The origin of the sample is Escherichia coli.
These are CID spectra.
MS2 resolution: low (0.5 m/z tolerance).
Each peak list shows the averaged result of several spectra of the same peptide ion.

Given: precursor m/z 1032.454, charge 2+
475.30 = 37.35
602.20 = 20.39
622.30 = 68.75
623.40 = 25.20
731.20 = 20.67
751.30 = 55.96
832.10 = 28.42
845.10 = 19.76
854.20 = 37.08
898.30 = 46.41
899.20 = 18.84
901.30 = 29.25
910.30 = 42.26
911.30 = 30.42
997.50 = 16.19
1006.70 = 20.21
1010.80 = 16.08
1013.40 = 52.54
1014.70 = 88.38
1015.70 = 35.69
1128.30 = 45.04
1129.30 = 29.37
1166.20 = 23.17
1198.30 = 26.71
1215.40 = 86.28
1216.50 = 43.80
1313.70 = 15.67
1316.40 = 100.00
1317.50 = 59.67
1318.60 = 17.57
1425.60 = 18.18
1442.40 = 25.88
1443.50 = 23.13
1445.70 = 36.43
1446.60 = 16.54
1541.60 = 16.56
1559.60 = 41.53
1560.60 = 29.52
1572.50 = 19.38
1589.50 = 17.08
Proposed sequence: IMLFNETSDDFEFNADR, high
Mods: none
Elemental formula: C90H130N22O32S
Theoretical neutral mass: 2062.8942 Da
Matched intensity: 81%
Bonds covered: 12 of 16
Organism: Escherichia coli
Stretches of unproven order: I1-M2, N14-R17
Identified fragments: 1316.40 -> y11+, 1215.40 -> y10+, 622.30 -> y5+, 1317.50 -> y11+ M+1, 751.30 -> y6+, 1013.40 -> y8+, 898.30 -> y7+, 1128.30 -> y9+, 1216.50 -> y10+ M+1, 910.30 -> y15++, 1559.60 -> y13+, 475.30 -> y4+, 854.20 -> y14++, 1445.70 -> y12+, 1560.60 -> y13+ M+1, 1129.30 -> y9+ M+1, 901.30 -> y15-H2O++, 1198.30 -> y10-NH3+, 1442.40 -> b12+, 623.40 -> y5+ M+1, 1166.20 -> b10+, 1443.50 -> b12+ M+1, 731.20 -> b6-NH3+, 602.20 -> b5-NH3+, 1572.50 -> b13-NH3+, 899.20 -> y7+ M+1, 1425.60 -> b12-NH3+, 1589.50 -> b13+, 1541.60 -> y13-H2O+, 1446.60 -> y12+ M+1, 1313.70 -> b11+